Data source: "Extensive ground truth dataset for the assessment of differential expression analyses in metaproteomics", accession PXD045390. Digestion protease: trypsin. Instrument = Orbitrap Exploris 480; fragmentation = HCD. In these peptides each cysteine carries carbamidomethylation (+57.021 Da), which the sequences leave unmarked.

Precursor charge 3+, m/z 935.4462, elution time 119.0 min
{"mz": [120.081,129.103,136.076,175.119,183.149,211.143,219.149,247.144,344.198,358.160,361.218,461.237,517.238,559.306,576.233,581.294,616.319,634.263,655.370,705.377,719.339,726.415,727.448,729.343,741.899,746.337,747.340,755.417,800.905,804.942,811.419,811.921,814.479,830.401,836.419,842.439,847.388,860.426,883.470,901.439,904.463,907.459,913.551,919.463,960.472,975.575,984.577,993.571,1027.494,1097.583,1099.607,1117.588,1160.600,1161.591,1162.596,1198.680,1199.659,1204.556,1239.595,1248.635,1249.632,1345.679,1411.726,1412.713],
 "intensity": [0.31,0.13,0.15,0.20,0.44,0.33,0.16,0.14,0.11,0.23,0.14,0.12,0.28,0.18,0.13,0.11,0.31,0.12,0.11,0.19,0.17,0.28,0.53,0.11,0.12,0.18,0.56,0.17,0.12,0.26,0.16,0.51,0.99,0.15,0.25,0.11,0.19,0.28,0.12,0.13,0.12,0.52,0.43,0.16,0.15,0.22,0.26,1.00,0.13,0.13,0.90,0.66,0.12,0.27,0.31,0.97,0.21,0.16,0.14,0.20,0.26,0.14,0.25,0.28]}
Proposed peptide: IDELSAM[Oxidation]AIEDPSAGGNPIAMTLENTK - fairly confident, 90%
Formula: C117H194N30O45S2
Error: -3.1 ppm
Matched intensity: 19%
Bond coverage: 10 of 26
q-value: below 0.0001
Neutral mass: 2803.317 Da
Peak labels: 129.10 = y(1)-H2O; 344.20 = y(3)-H2O; 358.16 = b(3); 559.31 = y(10)(2+); 616.32 = y(11)(2+); 705.38 = y(6); 800.91 = y(16)(2+); 836.42 = y(7); 847.39 = b(8); 907.46 = y(8); 960.47 = b(9); 1117.59 = y(10); 1204.56 = b(11); 1345.68 = y(13)